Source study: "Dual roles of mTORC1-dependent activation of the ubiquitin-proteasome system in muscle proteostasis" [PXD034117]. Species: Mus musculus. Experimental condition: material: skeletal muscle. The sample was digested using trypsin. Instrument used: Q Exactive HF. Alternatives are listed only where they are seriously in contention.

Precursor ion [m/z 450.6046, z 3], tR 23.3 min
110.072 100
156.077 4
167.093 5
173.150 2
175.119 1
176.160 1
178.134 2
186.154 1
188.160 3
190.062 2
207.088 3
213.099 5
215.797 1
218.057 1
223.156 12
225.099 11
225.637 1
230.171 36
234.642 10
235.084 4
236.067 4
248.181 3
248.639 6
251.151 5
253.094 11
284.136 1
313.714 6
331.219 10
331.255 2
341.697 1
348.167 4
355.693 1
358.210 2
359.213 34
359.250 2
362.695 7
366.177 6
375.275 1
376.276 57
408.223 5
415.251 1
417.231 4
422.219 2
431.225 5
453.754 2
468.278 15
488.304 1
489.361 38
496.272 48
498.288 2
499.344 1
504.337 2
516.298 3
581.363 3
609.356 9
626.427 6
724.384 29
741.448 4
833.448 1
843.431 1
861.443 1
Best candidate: [TMT6plex]-EHIDHIK[TMT6plex] (prob. 99%)
PTMs: a TMT 6/10/11-plex tag on the N-terminus and a TMT 6/10/11-plex tag on K7; Error: +3.8 ppm; Matched intensity: 83%; Backbone bonds with an ion: 6 of 6; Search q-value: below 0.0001; Protein match: Caveolae-associated protein 4 (Cavin4, A2AMM0); Protein positions: 192-198; Organism: Mus musculus; Observed mass: 1348.792 Da
Fragment annotation:
- 110.07: imm(H)
- 376.28: y1
- 496.27: b2
- 489.36: y2
- 230.17: cleaved tag
- 359.21: b1
- 724.38: b4
- 468.28: a2
- 223.16: internal HI-CO
- 253.09: internal DH
- 225.10: internal DH-CO
- 331.22: a1
- 609.36: b3
- 362.70: b4(2+)
- 366.18: internal HID
- 248.64: b2(2+)
- 313.71: y3(2+)
- 251.15: internal HI
- 431.23: b5(2+)
- 741.45: y4
- 581.36: a3
- 422.22: b5-H2O(2+)
- 359.25: y1-NH3
- 833.45: a5
- 843.43: b5-H2O
- 861.44: b5